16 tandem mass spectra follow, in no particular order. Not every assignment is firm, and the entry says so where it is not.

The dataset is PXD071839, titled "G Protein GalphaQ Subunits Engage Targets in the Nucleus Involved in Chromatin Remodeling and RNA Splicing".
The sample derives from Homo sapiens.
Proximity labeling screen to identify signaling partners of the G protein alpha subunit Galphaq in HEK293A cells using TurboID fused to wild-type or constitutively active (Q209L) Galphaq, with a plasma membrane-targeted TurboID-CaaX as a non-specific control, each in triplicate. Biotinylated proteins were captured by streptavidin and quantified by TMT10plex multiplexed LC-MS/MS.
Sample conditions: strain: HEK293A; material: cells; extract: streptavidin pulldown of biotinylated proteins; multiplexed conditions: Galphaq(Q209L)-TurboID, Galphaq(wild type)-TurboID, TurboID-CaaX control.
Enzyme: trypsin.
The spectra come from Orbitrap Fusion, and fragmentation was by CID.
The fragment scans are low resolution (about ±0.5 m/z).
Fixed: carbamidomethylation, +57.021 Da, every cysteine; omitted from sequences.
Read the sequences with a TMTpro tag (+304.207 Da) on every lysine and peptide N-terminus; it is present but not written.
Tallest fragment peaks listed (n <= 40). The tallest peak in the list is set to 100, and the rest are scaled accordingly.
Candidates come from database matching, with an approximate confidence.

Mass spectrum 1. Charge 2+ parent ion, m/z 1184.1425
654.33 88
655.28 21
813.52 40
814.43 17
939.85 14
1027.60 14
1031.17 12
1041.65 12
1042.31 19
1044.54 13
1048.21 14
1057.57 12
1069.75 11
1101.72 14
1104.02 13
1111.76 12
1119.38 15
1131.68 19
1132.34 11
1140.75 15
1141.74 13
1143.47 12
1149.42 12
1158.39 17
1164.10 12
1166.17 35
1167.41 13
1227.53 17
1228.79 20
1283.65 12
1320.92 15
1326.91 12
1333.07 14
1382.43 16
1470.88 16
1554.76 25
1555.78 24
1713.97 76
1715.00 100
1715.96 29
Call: SFDPFTEVIVDGIVANALR (60%)
Marked peaks: 654.33 -> b3, 655.28 -> b3 isotope, 813.52 -> y8, 814.43 -> y8 isotope, 1027.60 -> y10, 1140.75 -> y11, 1141.74 -> y11 isotope, 1227.53 -> b8, 1554.76 -> b11, 1555.78 -> b11 isotope, 1713.97 -> y16, 1715.00 -> y16 isotope

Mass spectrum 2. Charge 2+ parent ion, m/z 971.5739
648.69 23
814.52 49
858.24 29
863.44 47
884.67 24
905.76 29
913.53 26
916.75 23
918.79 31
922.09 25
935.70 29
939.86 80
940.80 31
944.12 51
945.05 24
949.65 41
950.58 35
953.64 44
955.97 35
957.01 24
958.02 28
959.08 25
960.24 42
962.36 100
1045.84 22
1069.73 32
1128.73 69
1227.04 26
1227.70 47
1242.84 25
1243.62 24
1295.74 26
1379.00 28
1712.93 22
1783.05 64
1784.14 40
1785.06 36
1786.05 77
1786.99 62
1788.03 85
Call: FKEDVYTK (90%)
PTMs: only the fixed ones; Bond coverage: 3 of 7; Source protein: Phosphatidylinositol-3-phosphate phosphatase MTMR1 (MTMR1, Q13613)
Marked peaks: 814.52 -> y4, 884.67 -> b2, 962.36 -> p-H2O++, 1128.73 -> b4, 1227.70 -> b5

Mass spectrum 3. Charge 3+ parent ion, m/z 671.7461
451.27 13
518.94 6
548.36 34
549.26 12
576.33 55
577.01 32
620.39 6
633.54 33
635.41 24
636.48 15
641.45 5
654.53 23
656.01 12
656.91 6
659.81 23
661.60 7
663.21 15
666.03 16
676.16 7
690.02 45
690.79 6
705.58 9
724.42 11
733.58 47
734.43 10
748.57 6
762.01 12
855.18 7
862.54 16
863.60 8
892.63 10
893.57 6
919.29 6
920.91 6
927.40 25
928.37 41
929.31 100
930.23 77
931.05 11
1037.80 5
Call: WIKDNISPK (99%)
PTMs: only the fixed ones; Bond coverage: 8 of 8; Source protein: Eukaryotic translation initiation factor 4 gamma 2 (EIF4G2, P78344)
Marked peaks: 451.27 -> y1, 518.94 -> b3++, 548.36 -> y2, 549.26 -> y2 isotope, 576.33 -> b4++ or a2, 633.54 -> b5++, 635.41 -> y3, 666.03 -> p-H2O+++, 690.02 -> b6++, 705.58 -> y7++, 724.42 -> b7-H2O++, 733.58 -> b7++, 748.57 -> y4, 762.01 -> y8++, 862.54 -> y5, 863.60 -> y5 isotope

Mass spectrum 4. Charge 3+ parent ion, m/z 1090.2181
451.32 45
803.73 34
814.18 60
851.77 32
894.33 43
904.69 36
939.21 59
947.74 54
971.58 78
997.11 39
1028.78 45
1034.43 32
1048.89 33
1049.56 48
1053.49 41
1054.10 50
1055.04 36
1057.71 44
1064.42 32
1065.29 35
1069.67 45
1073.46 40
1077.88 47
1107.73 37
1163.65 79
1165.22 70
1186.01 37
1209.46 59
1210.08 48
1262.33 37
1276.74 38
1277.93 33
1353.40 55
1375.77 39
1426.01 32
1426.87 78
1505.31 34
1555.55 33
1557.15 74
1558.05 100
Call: INICGSVDIVQCGPSSAVCMHDLK (90%)
PTMs: only the fixed ones; Bond coverage: 7 of 23; Source protein: Cation-independent mannose-6-phosphate receptor (IGF2R, P11717)
Marked peaks: 451.32 -> y1, 803.73 -> y12++, 947.74 -> y14++ or y5, 1053.49 -> y16++, 1107.73 -> y6, 1163.65 -> b8, 1276.74 -> b9, 1277.93 -> b9 isotope, 1353.40 -> b22++, 1375.77 -> b10

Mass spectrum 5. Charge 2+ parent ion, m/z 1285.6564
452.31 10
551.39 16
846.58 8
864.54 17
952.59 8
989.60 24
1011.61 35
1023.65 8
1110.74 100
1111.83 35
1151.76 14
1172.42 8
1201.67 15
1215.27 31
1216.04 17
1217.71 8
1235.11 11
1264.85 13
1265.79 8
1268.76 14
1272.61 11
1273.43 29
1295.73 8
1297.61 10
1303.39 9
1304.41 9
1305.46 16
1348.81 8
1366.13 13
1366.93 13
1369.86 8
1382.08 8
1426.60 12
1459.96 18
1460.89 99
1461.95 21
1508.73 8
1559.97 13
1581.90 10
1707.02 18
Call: FVPLTSICFPDSLLQDEER (90%)
PTMs: only the fixed ones; Bond coverage: 6 of 18; Source protein: Proline-rich protein 12 (PRR12, Q9ULL5)
Marked peaks: 452.31 -> b1, 551.39 -> b2, 989.60 -> y8, 1201.67 -> y10, 1348.81 -> y11, 1369.86 -> b9, 1508.73 -> y12, 1581.90 -> b11

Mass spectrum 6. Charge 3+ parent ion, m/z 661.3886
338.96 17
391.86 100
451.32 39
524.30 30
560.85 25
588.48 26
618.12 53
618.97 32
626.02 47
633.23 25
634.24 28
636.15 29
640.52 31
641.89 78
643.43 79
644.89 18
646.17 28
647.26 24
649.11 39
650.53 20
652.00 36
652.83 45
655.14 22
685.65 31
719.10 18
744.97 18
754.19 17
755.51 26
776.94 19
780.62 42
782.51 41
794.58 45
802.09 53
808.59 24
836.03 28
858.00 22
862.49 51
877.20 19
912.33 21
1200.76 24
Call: SGNLWPGLAPPHK (99%)
PTMs: only the fixed ones; Bond coverage: 6 of 12; Source protein: Ubiquitin carboxyl-terminal hydrolase 33 (USP33, Q8TEY7)
Marked peaks: 338.96 -> b4++, 391.86 -> y4++, 451.32 -> y1, 560.85 -> y8++, 588.48 -> y2, 640.52 -> b10-H2O++, 685.65 -> y3, 782.51 -> y4, 862.49 -> b5, 1200.76 -> b9

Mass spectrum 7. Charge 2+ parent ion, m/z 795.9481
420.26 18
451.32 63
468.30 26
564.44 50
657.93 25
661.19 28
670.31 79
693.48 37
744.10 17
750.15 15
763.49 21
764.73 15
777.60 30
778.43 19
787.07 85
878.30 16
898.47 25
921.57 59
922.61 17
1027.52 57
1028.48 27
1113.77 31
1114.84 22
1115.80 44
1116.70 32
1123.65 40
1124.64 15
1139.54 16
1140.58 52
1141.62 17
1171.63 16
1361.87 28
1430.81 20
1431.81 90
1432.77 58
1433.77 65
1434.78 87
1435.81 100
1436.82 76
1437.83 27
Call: YSDEVELK (98%)
PTMs: only the fixed ones; Bond coverage: 5 of 7; Source protein: Neogenin (NEO1, Q92859)
Marked peaks: 451.32 -> y1, 468.30 -> b1, 564.44 -> y2, 670.31 -> b3, 693.48 -> y3, 787.07 -> p-H2O++, 898.47 -> b5, 921.57 -> y5, 922.61 -> y5 isotope, 1027.52 -> b6, 1028.48 -> b6 isotope, 1123.65 -> y7, 1124.64 -> y7 isotope, 1140.58 -> b7, 1141.62 -> b7 isotope

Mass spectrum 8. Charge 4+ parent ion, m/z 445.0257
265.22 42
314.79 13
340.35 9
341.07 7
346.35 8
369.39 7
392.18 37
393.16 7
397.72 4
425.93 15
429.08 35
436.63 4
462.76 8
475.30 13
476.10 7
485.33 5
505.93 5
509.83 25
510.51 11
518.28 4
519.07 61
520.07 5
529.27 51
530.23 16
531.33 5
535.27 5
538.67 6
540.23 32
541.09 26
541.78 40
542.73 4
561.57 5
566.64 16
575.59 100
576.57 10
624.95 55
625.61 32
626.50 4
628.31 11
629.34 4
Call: KLVSIVHGCR (99%)
PTMs: only the fixed ones; Bond coverage: 6 of 9; Source protein: Extended synaptotagmin-1 (ESYT1, Q9BSJ8)
Marked peaks: 265.22 -> y4++, 314.79 -> y5++, 392.18 -> y3, 393.16 -> y3 isotope, 425.93 -> b2++, 462.76 -> b7+++, 475.30 -> b3++, 519.07 -> b4++, 529.27 -> y4, 530.23 -> y4 isotope, 566.64 -> b5-H2O++, 575.59 -> b5++, 624.95 -> b6++, 628.31 -> y5, 629.34 -> y5 isotope

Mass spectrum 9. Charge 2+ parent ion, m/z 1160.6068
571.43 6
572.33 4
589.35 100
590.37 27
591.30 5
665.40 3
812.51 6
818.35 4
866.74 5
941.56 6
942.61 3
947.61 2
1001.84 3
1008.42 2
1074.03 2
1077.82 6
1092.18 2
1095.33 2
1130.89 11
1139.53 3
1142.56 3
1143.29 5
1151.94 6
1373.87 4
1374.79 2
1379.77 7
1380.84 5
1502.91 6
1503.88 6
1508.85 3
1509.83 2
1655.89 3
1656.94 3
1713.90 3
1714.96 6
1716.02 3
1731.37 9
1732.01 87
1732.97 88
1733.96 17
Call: TCVFEKENDPSVMR (99%)
PTMs: only the fixed ones; Bond coverage: 6 of 13; Source protein: Acetyl-CoA carboxylase 1 (ACACA, Q13085)
Marked peaks: 571.43 -> y5-H2O, 589.35 -> y5, 590.37 -> y5 isotope, 665.40 -> b3, 812.51 -> b4, 818.35 -> y7, 941.56 -> b5, 942.61 -> b5 isotope, 947.61 -> y8, 1373.87 -> b6, 1374.79 -> b6 isotope, 1379.77 -> y9, 1380.84 -> y9 isotope, 1502.91 -> b7, 1503.88 -> b7 isotope, 1508.85 -> y10, 1509.83 -> y10 isotope, 1655.89 -> y11, 1656.94 -> y11 isotope, 1713.90 -> b9-H2O, 1714.96 -> b9-NH3, 1716.02 -> b9-NH3 isotope, 1732.01 -> b9, 1732.97 -> b9 isotope

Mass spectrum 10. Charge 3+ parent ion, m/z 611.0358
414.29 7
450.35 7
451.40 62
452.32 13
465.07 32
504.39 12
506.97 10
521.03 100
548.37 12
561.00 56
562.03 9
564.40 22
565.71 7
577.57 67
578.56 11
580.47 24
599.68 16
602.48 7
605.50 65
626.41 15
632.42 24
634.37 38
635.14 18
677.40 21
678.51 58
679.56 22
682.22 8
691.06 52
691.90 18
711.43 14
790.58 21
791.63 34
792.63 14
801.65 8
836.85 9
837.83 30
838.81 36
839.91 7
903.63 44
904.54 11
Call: NEEILHLNLK (99%)
PTMs: only the fixed ones; Bond coverage: 8 of 9; Source protein: Pericentrin (PCNT, O95613)
Marked peaks: 451.40 -> y1, 465.07 -> y5++, 521.03 -> b6++, 548.37 -> b2, 564.40 -> y2, 577.57 -> b7++, 634.37 -> b8++, 677.40 -> b3, 678.51 -> y3, 679.56 -> y3 isotope, 691.06 -> b9++, 790.58 -> b4, 791.63 -> y4, 792.63 -> y4 isotope, 903.63 -> b5, 904.54 -> b5 isotope

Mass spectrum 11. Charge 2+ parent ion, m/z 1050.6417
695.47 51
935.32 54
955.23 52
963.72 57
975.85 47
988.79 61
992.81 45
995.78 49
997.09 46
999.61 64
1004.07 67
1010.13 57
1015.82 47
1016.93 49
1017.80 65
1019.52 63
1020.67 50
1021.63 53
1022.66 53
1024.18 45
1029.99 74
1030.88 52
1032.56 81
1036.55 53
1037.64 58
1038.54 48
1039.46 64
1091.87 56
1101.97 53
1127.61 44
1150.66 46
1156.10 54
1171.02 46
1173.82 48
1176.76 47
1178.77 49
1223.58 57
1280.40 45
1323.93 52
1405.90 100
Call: FAATPSLALFVNLK (90%)
PTMs: only the fixed ones; Bond coverage: 4 of 13; Source protein: Dedicator of cytokinesis protein 1 (DOCK1, Q14185)
Marked peaks: 695.47 -> b4, 1037.64 -> y6, 1038.54 -> y6 isotope, 1176.76 -> b9, 1323.93 -> b10, 1405.90 -> y10

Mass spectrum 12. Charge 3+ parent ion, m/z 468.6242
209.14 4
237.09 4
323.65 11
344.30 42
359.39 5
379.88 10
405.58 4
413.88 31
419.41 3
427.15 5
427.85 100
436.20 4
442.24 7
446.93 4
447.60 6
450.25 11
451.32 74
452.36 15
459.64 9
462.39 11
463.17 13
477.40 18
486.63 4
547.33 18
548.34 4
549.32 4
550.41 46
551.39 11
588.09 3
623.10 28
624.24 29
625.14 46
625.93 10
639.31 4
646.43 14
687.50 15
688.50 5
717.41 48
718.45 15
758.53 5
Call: NQVAHVK (99%)
PTMs: only the fixed ones; Bond coverage: 5 of 6
Marked peaks: 344.30 -> y3++, 359.39 -> b4++, 379.88 -> y4++, 427.85 -> b5++, 451.32 -> y1, 452.36 -> y1 isotope, 477.40 -> b6++, 547.33 -> b2, 548.34 -> b2 isotope, 550.41 -> y2, 551.39 -> y2 isotope, 646.43 -> b3, 687.50 -> y3, 688.50 -> y3 isotope, 717.41 -> b4, 718.45 -> b4 isotope, 758.53 -> y4

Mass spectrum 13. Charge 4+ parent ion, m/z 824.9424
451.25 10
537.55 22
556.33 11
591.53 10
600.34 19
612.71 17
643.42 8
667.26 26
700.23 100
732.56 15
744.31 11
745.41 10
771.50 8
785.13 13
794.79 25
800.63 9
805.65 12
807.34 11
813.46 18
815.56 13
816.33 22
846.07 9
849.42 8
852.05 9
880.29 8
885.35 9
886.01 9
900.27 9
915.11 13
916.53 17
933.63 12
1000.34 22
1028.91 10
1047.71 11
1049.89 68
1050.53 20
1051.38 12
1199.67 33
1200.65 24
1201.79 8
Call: REESLEKEPEYVPWTATSGPGGIR (90%)
PTMs: only the fixed ones; Bond coverage: 8 of 23; Source protein: Nuclear pore complex protein Nup133 (NUP133, Q8WUM0)
Marked peaks: 556.33 -> y6, 591.53 -> y12-H2O++, 600.34 -> y12++, 643.42 -> y7, 700.23 -> b12+++, 744.31 -> y8, 794.79 -> b14+++, 805.65 -> b8++, 815.56 -> y9, 916.53 -> y10, 1000.34 -> b11++, 1049.89 -> b12++, 1199.67 -> y12, 1200.65 -> y12 isotope

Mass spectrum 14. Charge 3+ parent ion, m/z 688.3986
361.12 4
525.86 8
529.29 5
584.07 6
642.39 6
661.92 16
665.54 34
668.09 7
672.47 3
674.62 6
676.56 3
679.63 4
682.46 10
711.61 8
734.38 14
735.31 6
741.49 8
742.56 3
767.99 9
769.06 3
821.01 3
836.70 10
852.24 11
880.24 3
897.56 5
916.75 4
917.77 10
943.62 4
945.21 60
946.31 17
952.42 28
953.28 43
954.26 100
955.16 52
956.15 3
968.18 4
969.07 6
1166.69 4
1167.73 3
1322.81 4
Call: SHLVGVKPFEADR (99%)
PTMs: only the fixed ones; Bond coverage: 8 of 12; Source protein: Protein transport protein Sec16A (SEC16A, O15027)
Marked peaks: 361.12 -> y3, 529.29 -> b2, 584.07 -> y7++, 642.39 -> b3, 661.92 -> y9++, 665.54 -> b7++, 682.46 -> p-H2O+++, 711.61 -> y10++, 734.38 -> y6, 735.31 -> y6 isotope, 741.49 -> b4, 742.56 -> b4 isotope, 767.99 -> y11++, 836.70 -> y12++, 852.24 -> b10++, 897.56 -> b6, 945.21 -> b12++, 1166.69 -> y7, 1167.73 -> y7 isotope, 1322.81 -> y9

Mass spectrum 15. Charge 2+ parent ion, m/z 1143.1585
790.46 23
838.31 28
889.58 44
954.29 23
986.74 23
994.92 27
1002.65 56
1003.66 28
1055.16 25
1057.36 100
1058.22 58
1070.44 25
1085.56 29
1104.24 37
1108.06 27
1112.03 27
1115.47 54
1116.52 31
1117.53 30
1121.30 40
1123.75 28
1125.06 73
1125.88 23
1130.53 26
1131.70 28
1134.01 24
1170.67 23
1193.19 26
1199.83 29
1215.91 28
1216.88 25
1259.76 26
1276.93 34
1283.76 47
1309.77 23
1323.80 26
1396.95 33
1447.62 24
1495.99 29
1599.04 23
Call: AVDEAVILLQEIGVLDQR (90%)
PTMs: only the fixed ones; Bond coverage: 5 of 17; Source protein: ATP-dependent RNA helicase DHX30 (DHX30, Q7L2E3)
Marked peaks: 790.46 -> b5, 889.58 -> b6, 1002.65 -> b7, 1003.66 -> b7 isotope, 1170.67 -> y10, 1283.76 -> y11, 1396.95 -> y12, 1495.99 -> y13, 1599.04 -> b12

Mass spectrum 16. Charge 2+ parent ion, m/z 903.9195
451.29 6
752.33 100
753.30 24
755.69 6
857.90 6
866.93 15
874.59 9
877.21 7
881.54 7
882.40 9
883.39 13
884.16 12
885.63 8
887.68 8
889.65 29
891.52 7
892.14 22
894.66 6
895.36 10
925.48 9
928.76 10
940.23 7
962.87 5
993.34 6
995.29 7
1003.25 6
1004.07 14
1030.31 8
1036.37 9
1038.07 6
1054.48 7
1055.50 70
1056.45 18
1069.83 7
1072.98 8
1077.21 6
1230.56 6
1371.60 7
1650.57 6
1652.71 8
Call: MTSANMDPAMMFR (90%)
PTMs: only the fixed ones; Bond coverage: 3 of 12; Source protein: Rap guanine nucleotide exchange factor 6 (RAPGEF6, Q8TEU7)
Marked peaks: 752.33 -> y6, 753.30 -> y6 isotope, 940.23 -> b6, 1055.50 -> b7, 1056.45 -> b7 isotope, 1371.60 -> y12